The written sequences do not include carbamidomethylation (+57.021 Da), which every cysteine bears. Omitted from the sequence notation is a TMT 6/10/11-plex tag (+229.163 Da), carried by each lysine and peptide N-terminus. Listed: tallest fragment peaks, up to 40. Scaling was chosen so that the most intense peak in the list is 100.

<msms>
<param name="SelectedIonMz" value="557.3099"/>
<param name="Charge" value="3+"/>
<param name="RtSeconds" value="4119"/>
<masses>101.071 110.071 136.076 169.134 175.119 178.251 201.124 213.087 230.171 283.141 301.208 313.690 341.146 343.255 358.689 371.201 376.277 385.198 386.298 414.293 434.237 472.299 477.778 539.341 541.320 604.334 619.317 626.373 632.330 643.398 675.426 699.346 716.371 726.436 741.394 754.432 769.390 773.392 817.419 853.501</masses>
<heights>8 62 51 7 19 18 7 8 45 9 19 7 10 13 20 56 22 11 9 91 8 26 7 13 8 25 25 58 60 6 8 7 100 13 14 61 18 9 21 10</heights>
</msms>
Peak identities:
  175.119 y1 +R
  434.237 y4 +TSA
  619.317 y6 +GQ
  716.371 y7 +P
  358.689 y7++
  817.419 y8 +T
  301.208 b1 +A
  414.293 b2 +L
  626.373 b4 +PD
  754.432 b5 +Q
  853.501 b6 +V
  699.346 y7-NH3
  386.298 a2
  726.436 a5
  201.124 internal VT
  213.087 internal PD
  283.141 internal PGQ
  341.146 internal PDQ
  101.071 Imm-Q
  230.171 tag ion
Best hit: ALPDQVTPGQTSAR
P(correct): 99%
Modified residues: only the fixed ones
Theoretical neutral mass: 1668.8998 Da
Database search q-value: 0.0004
From protein: Uncharacterized protein (Dhaf_2558, B8FV76)
Protein's organism: Desulfitobacterium hafniense

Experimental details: Species of origin: Desulfitobacterium hafniense DCB-2. The sample: strain: DCB-2; material: cells; extract: OFF-Gel peptide fraction; fraction: 04. The sample was digested using trypsin. Peptides were fragmented with HCD and the spectra were recorded on Orbitrap Fusion Lumos.